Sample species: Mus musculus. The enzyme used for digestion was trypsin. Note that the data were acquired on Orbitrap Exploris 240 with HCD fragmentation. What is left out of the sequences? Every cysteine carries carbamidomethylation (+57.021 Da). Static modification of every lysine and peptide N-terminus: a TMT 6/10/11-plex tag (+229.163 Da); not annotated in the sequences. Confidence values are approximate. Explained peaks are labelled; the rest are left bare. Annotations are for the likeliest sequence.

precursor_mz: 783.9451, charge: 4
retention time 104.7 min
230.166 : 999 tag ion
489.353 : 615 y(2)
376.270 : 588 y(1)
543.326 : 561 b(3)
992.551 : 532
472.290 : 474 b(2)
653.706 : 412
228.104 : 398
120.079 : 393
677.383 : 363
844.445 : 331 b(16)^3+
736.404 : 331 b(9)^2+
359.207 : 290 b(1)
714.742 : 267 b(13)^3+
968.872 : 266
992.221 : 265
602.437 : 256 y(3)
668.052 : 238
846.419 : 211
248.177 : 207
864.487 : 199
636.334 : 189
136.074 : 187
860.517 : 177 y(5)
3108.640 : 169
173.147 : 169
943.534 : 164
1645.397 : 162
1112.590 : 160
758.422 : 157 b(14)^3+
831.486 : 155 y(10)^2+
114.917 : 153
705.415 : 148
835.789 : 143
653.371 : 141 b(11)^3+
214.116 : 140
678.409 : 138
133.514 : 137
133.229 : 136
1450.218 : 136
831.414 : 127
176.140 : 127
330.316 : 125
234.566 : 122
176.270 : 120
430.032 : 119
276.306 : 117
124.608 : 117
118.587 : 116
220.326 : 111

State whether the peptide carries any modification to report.
No, none.

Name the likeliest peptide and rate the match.
ELAPMIDKDKEALMEEILK (prob. 0.99)